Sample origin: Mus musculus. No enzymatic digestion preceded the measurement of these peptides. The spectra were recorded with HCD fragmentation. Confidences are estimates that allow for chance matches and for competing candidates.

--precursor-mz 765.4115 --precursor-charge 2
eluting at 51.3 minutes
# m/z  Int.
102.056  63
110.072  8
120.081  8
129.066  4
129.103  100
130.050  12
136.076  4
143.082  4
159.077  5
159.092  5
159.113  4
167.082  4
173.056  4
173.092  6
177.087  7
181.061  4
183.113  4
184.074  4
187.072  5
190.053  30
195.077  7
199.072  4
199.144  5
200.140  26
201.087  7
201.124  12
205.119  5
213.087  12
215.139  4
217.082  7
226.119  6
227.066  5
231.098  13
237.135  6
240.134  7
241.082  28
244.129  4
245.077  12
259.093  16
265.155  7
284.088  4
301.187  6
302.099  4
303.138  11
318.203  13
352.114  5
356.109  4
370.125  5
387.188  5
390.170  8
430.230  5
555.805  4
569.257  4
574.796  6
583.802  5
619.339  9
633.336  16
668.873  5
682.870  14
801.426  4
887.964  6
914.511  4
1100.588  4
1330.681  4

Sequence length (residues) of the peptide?
Number of residues: 13.

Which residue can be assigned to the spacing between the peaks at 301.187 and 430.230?
Gap: 129.043 | Match: glutamate (E) | Residue mass: 129.043

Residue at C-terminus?
Phenylalanine, symbol F.

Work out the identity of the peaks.
- y2 +VF, 265.155
- y7, 801.426
- y8 +L, 914.511
- y9 +W, 1100.588
- y11 +TE, 1330.681
- b2 +AK, 200.140
- b3 +T, 301.187
- b4 +E, 430.230
- b10++, 583.802
- b11++ +V, 633.336
- b12++ +V, 682.870
- b2-NH3, 183.113
- b10-H2O++, 574.796
- immonium E, 102.056
- immonium H, 110.072
- immonium F, 120.081
- immonium W, 159.092

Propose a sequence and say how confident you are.
1) AKTEWLDGKHVVF: confident, 99%

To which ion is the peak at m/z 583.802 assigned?
m/z 583.802: b10++, the first 10 residues (AKTEWLDGKH), charge 2+.

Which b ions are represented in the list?
b2, b3, b4, b10, b11 and b12.

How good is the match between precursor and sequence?
Theory gives m/z 765.4092; the error is then +3.0 ppm.